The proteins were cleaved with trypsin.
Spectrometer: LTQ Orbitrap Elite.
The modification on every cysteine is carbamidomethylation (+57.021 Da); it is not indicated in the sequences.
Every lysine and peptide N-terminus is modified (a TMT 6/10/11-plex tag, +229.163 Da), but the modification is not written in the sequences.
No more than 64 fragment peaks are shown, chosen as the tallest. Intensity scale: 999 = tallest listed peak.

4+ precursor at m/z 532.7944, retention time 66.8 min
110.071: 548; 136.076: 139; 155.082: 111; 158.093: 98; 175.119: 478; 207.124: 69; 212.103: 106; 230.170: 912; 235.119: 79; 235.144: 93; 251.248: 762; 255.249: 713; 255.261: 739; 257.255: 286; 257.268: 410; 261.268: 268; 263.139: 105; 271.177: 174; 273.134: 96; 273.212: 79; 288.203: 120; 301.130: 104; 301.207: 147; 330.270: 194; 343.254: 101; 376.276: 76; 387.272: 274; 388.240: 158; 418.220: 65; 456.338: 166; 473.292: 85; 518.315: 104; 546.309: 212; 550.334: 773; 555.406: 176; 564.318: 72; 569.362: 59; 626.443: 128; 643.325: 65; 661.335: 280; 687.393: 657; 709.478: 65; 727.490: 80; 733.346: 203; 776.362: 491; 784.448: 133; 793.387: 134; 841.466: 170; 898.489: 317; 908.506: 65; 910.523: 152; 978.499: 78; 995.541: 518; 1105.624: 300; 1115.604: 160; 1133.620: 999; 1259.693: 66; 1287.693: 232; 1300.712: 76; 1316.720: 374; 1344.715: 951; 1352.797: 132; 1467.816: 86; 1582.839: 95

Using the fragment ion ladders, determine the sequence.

Neutral precursor mass: 2127.148 Da, from m/z 532.7944 at charge 4+.

We read the y series from the C-terminus, starting from water plus a proton (19.018):
y1 175.119: +156.101 = R
y2 288.203: +113.084 = L/I
y3 387.272: +99.069 = V
y4 550.334: +163.062 = Y
y5 687.393: +137.059 = H
y6 784.448: +97.055 = P
y7 841.466: +57.018 = G
y8 898.489: +57.023 = G
y9 995.541: +97.052 = P
y10 1352.797: +357.256 = K(+229.16)
y11 1467.816: +115.019 = D
y12 1582.839: +115.023 = a mass that would fit D
Difference between MH+ and the last y ion: 545.32 = unidentified residues

With a proton (1.007) as the starting point, the b ladder from the N-terminus reads:
b1 301.207: +300.200 = A with the terminal +229.16
b2 388.240: +87.033 = S
b4 546.309: +158.069 = a gap consistent with A + S, or G + T
b5 661.335: +115.026 = a mass that would fit D
b6 776.362: +115.027 = D
b7 1133.620: +357.258 = K(+229.16)
b9 1287.693: +154.073 = a gap consistent with G + P
b10 1344.715: +57.022 = G

That gives AS[158.069 Da][115.026 Da]DKPGGPHYVLR; these steps do not settle the rest. Mass does not tell L from I, so L stands for either.

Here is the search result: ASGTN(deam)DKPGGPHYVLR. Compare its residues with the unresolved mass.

GT accounts for the 158.069 gap (calc. 158.069).
N(deam) accounts for the 115.026 gap (calc. 115.027).
Its calculated mass is 2127.148 Da, and the precursor gives 2127.148.

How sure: firm
Annotated peaks: immonium H = 110.071, immonium Y = 136.076, int PG = 155.082, y1-NH3 = 158.093, y1 = 175.119, int PH-CO = 207.124, int PGG = 212.103, cleaved tag = 230.170, int PH = 235.119, int YV-CO = 235.144, int YV = 263.139, y2-NH3 = 271.177, int HY-CO = 273.134, a1 = 273.212, y2 = 288.203, int HY = 301.130, b1 = 301.207, y3 = 387.272, b2 = 388.240, int DK = 473.292, a4 = 518.315, b4 = 546.309, y4 = 550.334, int KPGG = 569.362, b5-H2O = 643.325, b5 = 661.335, y5 = 687.393, b6 = 776.362, y6 = 784.448, y7 = 841.466, y8 = 898.489, y9 = 995.541, a7 = 1105.624, b7-H2O = 1115.604, b7 = 1133.620, a9 = 1259.693, b9 = 1287.693, a10 = 1316.720, b10 = 1344.715, y10 = 1352.797, y11 = 1467.816, y12 = 1582.839